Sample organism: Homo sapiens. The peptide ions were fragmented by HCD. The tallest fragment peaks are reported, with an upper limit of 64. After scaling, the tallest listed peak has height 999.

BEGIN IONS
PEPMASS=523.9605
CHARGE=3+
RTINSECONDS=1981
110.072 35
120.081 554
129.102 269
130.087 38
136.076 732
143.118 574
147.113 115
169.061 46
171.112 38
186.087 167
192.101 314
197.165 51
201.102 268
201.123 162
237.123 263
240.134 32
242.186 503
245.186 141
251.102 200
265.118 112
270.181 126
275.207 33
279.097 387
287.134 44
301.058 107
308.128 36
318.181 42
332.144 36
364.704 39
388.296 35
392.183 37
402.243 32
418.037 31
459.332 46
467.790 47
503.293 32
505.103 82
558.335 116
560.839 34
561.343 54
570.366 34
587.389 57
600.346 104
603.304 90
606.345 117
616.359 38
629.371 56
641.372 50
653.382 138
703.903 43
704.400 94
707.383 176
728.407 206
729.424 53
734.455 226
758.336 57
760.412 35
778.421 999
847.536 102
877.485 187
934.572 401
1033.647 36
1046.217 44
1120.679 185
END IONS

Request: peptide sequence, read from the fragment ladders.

The 3+ precursor at m/z 523.9605 corresponds to a neutral mass of 1568.860 Da.

y series, reading in from the C-terminus, initial value water plus a proton (19.018):
y1 147.113: +128.095 = K
y2 275.207: +128.094 = K
y3 388.296: +113.089 = L/I
y4 459.332: +71.036 = A
y5 587.389: +128.057 = Q
y6 734.455: +147.066 = F
y7 847.536: +113.081 = L/I
y8 934.572: +87.036 = S
y9 1033.647: +99.075 = V
y10 1120.679: +87.032 = S
Going from the last y ion to the whole peptide (MH+): 449.19 = an unassigned stretch

These singly charged ions give only part of the sequence: [449.19 Da]SVSLFQALKK. L = Leu or Ile.

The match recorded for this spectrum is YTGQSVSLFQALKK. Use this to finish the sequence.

- YTGQ: calculated 449.191, observed 449.19
Total: 1568.856 Da calculated, 1568.860 Da from the precursor.

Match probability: 99%
Peak identities: 120.081: imm F, 129.102: y1-H2O, 130.087: y1-NH3, 136.076: imm Y, 147.113: y1, 237.123: a2, 265.118: b2, 275.207: y2, 287.134: int(TGQ), 388.296: y3, 459.332: y4, 467.790: y8++, 560.839: y10++, 570.366: y5-NH3, 587.389: y5, 616.359: y11-NH3++, 653.382: y12++, 703.903: y13++, 734.455: y6, 847.536: y7, 934.572: y8, 1033.647: y9, 1120.679: y10